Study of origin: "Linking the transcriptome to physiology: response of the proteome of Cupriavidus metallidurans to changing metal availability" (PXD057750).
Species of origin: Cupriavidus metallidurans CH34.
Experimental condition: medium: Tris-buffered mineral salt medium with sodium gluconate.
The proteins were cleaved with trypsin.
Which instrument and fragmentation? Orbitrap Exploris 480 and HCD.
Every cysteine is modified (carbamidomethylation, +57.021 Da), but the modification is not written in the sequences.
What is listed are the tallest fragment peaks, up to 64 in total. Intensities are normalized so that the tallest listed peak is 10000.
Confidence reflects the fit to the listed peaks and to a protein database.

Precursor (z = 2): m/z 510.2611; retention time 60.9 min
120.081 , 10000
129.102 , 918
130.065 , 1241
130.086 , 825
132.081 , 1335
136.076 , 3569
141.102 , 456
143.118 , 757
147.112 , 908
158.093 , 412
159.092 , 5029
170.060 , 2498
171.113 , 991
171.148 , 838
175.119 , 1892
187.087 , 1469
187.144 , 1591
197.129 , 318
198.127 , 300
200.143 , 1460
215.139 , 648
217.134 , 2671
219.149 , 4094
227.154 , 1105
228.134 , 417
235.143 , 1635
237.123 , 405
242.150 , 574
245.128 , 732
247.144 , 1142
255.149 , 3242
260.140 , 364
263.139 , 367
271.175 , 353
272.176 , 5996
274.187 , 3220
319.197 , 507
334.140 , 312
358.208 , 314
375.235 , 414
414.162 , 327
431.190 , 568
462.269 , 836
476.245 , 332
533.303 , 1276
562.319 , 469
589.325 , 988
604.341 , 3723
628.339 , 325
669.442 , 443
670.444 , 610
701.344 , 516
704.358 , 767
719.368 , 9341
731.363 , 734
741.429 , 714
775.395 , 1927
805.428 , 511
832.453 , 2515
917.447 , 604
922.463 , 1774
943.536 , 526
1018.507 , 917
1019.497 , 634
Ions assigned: {"y1": 175.119, "y2": 274.187, "y4": 476.245, "y5": 589.325, "y6": 704.358, "y7": 775.395, "y8": 922.463, "b2": 245.128, "b4": 431.190, "y1-NH3": 158.093, "a2": 217.134, "int. FAD": 334.140, "imm. F": 120.081}
Peptide call: PFADLSDVR
How sure: very strong
Modified residues: none | Elemental formula: C45H70N12O15 | Precursor error: -0.7 ppm | Bond coverage: 7 of 8 | Protein's organism: Cupriavidus metallidurans | Neutral mass: 1018.508 Da